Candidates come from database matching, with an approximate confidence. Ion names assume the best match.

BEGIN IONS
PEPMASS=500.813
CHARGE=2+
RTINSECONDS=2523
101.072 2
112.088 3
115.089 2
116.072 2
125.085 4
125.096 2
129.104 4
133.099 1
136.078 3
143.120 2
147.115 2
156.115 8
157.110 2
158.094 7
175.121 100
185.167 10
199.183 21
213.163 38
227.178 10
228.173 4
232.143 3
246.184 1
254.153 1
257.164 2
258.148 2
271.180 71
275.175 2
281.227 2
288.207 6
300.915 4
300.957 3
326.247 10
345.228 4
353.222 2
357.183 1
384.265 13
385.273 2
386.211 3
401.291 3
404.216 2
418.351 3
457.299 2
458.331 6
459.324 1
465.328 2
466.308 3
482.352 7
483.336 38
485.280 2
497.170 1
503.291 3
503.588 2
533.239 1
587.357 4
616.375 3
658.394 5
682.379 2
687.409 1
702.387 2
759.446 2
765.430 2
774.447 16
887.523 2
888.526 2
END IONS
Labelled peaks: y(1) +K at 147.115, y(2) +Q at 275.175, y(3) +E at 404.216, y(4) +V at 503.291, y(5) +I at 616.375, y(6) +A at 687.409, y(7) +S at 774.447, b(2) +LL at 227.178, y(1)-18 at 129.104, y(2)-18 at 257.164, y(2)-17 at 258.148, y(3)-18 at 386.211, y(4)-18 at 485.280, a(2) at 199.183, immonium Q at 101.072
Best match: LLSAIVEQK
Conf.: 90%
Next best: n/a
PTMs: none
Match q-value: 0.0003
Likely co-fragmented peptide: NKEIQETAEILGR, charge 3, m/z 500.95; its peaks: y(1) at 175.121, y(2) at 232.143, y(3) at 345.228, y(5) at 587.357, y(6) at 658.394, y(7) at 759.446

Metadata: Recorded for this sample: material: bacterial cells; medium: meat simulation medium; time: exponential growth phase. Proteolysis was carried out with trypsin. Setup: Q Exactive HF-X, HCD.